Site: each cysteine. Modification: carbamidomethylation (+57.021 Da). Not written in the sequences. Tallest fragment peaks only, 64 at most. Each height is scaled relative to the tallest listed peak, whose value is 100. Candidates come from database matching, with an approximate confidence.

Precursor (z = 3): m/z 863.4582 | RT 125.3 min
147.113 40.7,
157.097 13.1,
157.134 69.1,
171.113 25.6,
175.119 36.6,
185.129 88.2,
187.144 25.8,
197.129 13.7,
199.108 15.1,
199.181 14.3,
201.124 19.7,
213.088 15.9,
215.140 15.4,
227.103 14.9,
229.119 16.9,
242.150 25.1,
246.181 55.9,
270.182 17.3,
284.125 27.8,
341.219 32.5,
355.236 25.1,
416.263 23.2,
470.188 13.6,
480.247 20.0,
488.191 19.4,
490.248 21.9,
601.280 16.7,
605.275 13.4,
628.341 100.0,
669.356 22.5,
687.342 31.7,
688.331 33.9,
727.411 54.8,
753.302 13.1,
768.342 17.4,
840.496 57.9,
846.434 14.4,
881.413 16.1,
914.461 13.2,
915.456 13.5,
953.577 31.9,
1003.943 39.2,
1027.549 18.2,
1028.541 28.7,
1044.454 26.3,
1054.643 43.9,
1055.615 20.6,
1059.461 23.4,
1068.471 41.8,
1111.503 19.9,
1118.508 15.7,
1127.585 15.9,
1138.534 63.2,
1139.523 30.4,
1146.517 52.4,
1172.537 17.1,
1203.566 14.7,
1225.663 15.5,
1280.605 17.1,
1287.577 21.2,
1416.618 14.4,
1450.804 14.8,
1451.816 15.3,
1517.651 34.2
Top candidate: TGVKPDAPDQEPEGLTLLVPDIQR
P(correct): 90%
Also possible: none
PTMs: none
Formula: C113H186N30O39
Bond coverage: 9 of 23
Protein's organism: Rattus norvegicus
Observed mass: 2587.353 Da
Stretches of unproven order: T1-P5, D6-A7, P8-E11, P12-T16, P20-D21, I22-Q23
Assigned peaks:
y1+: 175.119
b5++: 242.150
internal PDA: 284.125
y3+: 416.263
internal PDQE: 470.188
y5+: 628.341
b7+: 669.356
y6+: 727.411
y7+: 840.496
y8+: 953.577
b11+: 1138.534
Further peaks fit a co-eluting peptide: LAIGVEGGFDLTEDKFEYDEDVK [z=3] - y1+ 147.113, b2+ 185.129, y2+ 246.181, b4+ 355.236, y4+ 490.248, y5+ 605.275, y6+ 768.342, y8+ 1044.454, y10+ 1287.577, y11+ 1416.618

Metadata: The sample was taken from Rattus norvegicus. Liver homogenized in sodium deoxycholate buffer, reduced/alkylated (TCEP, chloroacetamide), trypsin digested, SDB-RPS StageTip cleanup; nanoLC C18 120 min gradient, Q Exactive HF-X DDA top20 HCD positive mode; MaxQuant LFQ. Sample details: strain: Sprague-Dawley; material: liver; treatment: disulfiram; dose: 100 mg/kg body weight; medium: standard diet; time: 12 weeks. For digestion, trypsin was used. The fragments were produced by HCD.